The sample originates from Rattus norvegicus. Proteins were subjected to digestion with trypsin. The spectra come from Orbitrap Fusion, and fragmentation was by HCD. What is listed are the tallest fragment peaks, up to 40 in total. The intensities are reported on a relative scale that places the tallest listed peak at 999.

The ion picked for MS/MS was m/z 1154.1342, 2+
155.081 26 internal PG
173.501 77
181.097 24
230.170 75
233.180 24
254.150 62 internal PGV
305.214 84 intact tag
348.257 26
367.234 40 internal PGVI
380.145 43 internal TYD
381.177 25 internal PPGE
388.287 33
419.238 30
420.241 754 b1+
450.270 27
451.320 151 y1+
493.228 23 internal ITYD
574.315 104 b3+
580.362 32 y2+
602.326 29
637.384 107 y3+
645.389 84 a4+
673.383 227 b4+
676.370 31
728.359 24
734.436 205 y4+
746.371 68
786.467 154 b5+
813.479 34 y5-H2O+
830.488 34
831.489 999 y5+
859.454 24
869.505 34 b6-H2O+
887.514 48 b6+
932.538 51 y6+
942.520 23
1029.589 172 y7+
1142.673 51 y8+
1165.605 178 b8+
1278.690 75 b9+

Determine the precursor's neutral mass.
Multiplying (m/z − 1.00728) by 2 gives a neutral mass of 2306.254 Da.

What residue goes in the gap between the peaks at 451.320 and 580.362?
Here the gap is 129.042, a match for glutamate (E) with its residue mass of 129.043.

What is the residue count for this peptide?
The peptide has 16 residues.

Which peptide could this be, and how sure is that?
(+304.21)-DPGVITYDLPTPPGEK(+304.21)
Probability: 99%

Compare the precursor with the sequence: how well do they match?
The m/z calculates to 1154.1400, so the error is -5.1 ppm.

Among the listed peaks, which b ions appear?
b1, b3, b4, b5, b6, b8 and b9.

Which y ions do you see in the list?
y1, y2, y3, y4, y5, y6, y7 and y8.

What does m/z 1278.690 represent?
Assignment for m/z 1278.690: b9+, i.e. the first 9 residues (DPGVITYDL), charge 1+.